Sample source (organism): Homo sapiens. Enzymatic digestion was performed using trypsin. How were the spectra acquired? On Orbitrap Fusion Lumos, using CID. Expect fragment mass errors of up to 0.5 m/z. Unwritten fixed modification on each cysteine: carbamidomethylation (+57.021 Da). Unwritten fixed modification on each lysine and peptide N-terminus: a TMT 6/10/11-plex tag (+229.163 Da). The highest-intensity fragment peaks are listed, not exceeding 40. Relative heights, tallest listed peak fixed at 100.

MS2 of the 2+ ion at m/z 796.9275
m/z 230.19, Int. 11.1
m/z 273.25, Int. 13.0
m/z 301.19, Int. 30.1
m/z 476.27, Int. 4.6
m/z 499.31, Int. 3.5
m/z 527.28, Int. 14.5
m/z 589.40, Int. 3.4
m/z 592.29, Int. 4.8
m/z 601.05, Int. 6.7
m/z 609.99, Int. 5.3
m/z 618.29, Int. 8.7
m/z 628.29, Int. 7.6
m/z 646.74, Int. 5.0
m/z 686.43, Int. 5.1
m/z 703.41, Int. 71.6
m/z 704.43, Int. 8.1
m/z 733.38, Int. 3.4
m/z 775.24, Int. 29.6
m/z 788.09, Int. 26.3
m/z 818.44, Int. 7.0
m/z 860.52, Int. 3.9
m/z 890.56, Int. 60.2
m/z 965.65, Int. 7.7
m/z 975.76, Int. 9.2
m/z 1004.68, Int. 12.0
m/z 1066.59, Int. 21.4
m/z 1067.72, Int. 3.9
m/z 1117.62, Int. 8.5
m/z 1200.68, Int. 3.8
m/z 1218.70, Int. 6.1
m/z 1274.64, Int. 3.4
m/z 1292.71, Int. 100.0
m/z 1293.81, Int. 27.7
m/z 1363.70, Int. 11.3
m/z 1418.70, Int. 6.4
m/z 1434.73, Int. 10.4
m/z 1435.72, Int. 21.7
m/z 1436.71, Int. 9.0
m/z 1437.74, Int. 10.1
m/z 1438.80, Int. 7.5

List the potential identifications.
APETFDNITISR (99%)

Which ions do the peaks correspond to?
476.27  y4
589.40  y5
703.41  y6
818.44  y7
965.65  y8
1066.59  y9
1292.71  y11
646.74  y11++
301.19  b1
527.28  b3
628.29  b4
775.24  b5
890.56  b6
1004.68  b7
1117.62  b8
1218.70  b9
1418.70  b11
686.43  y6-NH3
1274.64  y11-H2O
1200.68  b9-H2O
273.25  a1
499.31  a3
788.09  precursor-H2O++
704.43  y6 13C
1067.72  y9 13C
1293.81  y11 13C

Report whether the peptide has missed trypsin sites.
The peptide contains none.